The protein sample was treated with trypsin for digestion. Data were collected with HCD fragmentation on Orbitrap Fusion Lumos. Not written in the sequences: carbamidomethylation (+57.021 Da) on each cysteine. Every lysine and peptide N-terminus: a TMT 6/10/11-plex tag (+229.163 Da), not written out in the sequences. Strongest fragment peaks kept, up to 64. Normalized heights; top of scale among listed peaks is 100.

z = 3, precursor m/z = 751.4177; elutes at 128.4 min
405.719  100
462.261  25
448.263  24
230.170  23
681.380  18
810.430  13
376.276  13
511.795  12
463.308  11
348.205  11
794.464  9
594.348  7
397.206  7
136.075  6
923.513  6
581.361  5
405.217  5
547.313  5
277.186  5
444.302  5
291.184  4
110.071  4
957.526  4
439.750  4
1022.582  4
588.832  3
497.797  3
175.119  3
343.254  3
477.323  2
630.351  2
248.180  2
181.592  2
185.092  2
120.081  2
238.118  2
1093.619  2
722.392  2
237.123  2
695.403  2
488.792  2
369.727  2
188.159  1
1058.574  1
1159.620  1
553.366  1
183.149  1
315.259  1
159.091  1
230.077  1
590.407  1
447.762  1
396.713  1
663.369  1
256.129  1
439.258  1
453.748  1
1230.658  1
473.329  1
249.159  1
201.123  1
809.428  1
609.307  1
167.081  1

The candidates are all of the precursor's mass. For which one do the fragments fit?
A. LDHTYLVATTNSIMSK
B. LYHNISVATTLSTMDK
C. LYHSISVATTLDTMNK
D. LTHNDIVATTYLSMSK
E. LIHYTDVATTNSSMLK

(D)

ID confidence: 0.99
What each peak is:
imm H: 110.071
imm Y: 136.075
LS internal: 201.123
ND internal: 230.077
intact tag: 230.170
b3^2+: 291.184
a1: 315.259
b1: 343.254
b4^2+: 348.205
y1: 376.276
b5-H2O^2+: 396.713
b5-NH3^2+: 397.206
b5^2+: 405.719
b2: 444.302
b6-NH3^2+: 453.748
b6^2+: 462.261
y2: 463.308
b7^2+: 511.795
b8^2+: 547.313
a3: 553.366
b3: 581.361
b9-H2O^2+: 588.832
y3: 594.348
y4-H2O: 663.369
y4: 681.380
b4: 695.403
y5: 794.464
b5: 810.430
b6: 923.513
y6: 957.526
b7: 1022.582
y7: 1058.574
b8: 1093.619
y8: 1159.620
y9: 1230.658